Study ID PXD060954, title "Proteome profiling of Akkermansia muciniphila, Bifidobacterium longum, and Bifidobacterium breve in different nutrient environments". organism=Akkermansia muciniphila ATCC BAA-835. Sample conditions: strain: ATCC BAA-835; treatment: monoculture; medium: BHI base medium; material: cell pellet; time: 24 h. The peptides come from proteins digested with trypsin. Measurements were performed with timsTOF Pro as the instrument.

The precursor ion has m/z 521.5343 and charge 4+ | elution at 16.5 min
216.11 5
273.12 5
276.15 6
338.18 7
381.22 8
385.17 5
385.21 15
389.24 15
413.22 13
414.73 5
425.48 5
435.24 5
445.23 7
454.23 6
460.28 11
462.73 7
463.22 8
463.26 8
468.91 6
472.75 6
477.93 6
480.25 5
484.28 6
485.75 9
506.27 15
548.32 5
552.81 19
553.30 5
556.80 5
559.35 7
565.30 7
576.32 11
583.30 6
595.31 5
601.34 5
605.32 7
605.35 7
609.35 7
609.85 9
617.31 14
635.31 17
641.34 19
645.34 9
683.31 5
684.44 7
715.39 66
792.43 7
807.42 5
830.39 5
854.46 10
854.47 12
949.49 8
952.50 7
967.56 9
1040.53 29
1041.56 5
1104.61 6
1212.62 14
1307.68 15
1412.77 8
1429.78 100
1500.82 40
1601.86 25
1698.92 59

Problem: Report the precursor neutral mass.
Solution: Neutral mass = 4 × (m/z − 1.00728) = 2082.108 Da.

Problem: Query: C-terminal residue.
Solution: K, lysine.

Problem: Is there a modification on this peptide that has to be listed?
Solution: Negative.

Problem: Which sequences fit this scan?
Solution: LGVDPTAPDIHLGHTVAIEK
Confidence in the match: 99%

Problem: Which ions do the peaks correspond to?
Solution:
* 276.15 = y(2)+
* 389.24 = y(3)+
* 460.28 = y(4)+
* 559.35 = y(5)+
* 854.47 = y(8)+
* 967.56 = y(9)+
* 484.28 = y(9)++
* 1104.61 = y(10)+
* 552.81 = y(10)++
* 609.35 = y(11)++
* 1429.78 = y(13)+
* 715.39 = y(13)++
* 1500.82 = y(14)+
* 1601.86 = y(15)+
* 1698.92 = y(16)+
* 605.32 = y(17)+++
* 385.21 = b(4)+
* 583.30 = b(6)+
* 1412.77 = y(13)-NH3+
* 792.43 = y(15)-H2O++
* 565.30 = b(6)-H2O+
* 338.18 = int(HTV)
* 385.17 = int(DPTA)
* 445.23 = int(HLGH)
* 576.32 = int(PDIHL)
* 595.31 = int(PTAPDI)
* 609.85 = y(11)++ isotope

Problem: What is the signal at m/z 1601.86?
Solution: Peak at m/z 1601.86, assigned y(15)+: the last 15 residues (TAPDIHLGHTVAIEK), charge 1+.